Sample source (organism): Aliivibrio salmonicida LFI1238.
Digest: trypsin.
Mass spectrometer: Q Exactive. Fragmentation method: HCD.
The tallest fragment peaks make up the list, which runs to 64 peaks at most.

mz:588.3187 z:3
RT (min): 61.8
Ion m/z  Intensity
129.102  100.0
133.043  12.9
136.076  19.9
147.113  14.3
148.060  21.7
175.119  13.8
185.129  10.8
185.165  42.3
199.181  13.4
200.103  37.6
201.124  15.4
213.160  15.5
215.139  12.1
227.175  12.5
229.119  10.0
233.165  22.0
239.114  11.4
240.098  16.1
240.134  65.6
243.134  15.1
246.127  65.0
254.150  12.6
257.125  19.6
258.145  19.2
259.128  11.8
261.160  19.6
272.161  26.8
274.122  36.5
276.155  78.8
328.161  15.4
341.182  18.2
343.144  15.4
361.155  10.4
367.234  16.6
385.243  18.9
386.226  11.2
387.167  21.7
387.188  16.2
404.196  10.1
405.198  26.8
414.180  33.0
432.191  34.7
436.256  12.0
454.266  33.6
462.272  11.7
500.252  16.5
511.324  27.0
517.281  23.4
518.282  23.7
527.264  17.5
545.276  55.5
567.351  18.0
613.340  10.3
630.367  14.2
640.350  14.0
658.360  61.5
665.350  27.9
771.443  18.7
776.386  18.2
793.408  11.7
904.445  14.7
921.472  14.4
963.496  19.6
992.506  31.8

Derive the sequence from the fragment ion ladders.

The precursor's neutral mass is 1761.934 Da, given m/z 588.3187 and charge 3+.

y series, C-terminal end first, starting from the mass of water plus a proton (19.018):
y1 148.060: +129.042 = E
y2 276.155: +128.095 = K
y3 405.198: +129.043 = E
y4 518.282: +113.084 = L/I
y5 665.350: +147.068 = F
y6 793.408: +128.058 = Q
y7 921.472: +128.064 = Q
y8 992.506: +71.034 = A
Taking the last y ion from MH+ leaves 770.44 = an open gap

b ions read from the N-terminal end; the starting point is a proton (1.007):
b2 274.122: +273.115 = tentatively C(+57.02) + L/I, or S + W, order unknown
b3 361.155: +87.033 = S
b4 432.191: +71.036 = A
b5 545.276: +113.085 = L/I
b6 658.360: +113.084 = L/I
b7 771.443: +113.083 = L/I

From these steps alone: <gap 273.115>SALLLAQQFLEKE. Read L as L or I.

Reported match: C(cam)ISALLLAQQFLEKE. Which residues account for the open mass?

C(cam)I weighs 273.115, for the gap of 273.115.
The whole peptide comes to 1761.934 Da, against 1761.934 measured.

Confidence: 99%
Assigned peaks: a1 (133.04), y1 (148.06), internal AL (185.13), internal LL-CO (199.18), internal AQ (200.10), internal IS (201.12), internal LE-CO (215.14), internal LL (227.18), internal FL-CO (233.17), internal LE (243.13), a2 (246.13), internal ISA-H2O (254.15), internal QQ (257.13), y2-H2O (258.15), y2-NH3 (259.13), internal FL (261.16), internal ISA (272.16), b2 (274.12), y2 (276.16), internal AQQ (328.16), b3-H2O (343.14), b3 (361.16), internal ISAL (385.24), y3-H2O (387.19), a4 (404.20), y3 (405.20), b4-H2O (414.18), b4 (432.19), a5 (517.28), y4 (518.28), b5-H2O (527.26), b5 (545.28), a6 (630.37), b6-H2O (640.35), b6 (658.36), y5 (665.35), b7 (771.44), y6-NH3 (776.39), y6 (793.41), y7-NH3 (904.45), y7 (921.47), y8 (992.51)